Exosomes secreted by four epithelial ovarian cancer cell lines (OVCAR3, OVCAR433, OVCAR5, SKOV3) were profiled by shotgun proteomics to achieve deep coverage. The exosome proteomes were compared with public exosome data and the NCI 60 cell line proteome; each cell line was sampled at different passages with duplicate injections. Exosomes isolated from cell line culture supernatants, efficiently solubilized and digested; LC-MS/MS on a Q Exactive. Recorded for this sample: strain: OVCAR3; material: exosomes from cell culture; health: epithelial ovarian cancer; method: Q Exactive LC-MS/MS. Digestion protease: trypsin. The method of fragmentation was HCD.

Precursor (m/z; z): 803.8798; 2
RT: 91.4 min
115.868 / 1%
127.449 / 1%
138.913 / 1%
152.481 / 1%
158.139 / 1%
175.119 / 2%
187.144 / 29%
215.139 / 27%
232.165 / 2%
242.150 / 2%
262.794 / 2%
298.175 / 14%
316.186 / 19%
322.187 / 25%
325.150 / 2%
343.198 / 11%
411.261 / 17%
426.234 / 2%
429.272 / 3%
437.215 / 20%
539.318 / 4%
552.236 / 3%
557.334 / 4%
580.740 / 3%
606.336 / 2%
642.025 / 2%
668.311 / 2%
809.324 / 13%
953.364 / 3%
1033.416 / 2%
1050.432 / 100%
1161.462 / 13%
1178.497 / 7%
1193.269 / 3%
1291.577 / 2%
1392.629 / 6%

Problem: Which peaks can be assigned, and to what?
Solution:
  1050.432 y9
  187.144 a2
  215.139 b2
  322.187 y2
  437.215 y3
  316.186 b3
  411.261 b4-18
  298.175 b3-18
  1161.462 y10-17
  809.324 y6
  343.198 internal-TLQ
  1178.497 y10
  1392.629 y12
  557.334 b5
  539.318 b5-18
  580.740 y10-18^2
  429.272 b4
  552.236 y4
  1291.577 y11
  1033.416 y9-17
  175.119 y1
  242.150 internal-LQ

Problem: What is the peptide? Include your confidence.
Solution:
* TITLQPGSPC[+57.0215]N[+0.9840]DFR: confident, 99%

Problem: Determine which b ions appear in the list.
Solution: b2, b3, b4 and b5.

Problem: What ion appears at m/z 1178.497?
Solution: That's y10 at m/z 1178.497, in other words the last 10 residues (QPGSPCNDFR), charge 1+.

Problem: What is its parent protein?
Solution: Disintegrin and metalloproteinase domain-containing protein 10 (ADAM10, O14672), residues 623 to 636.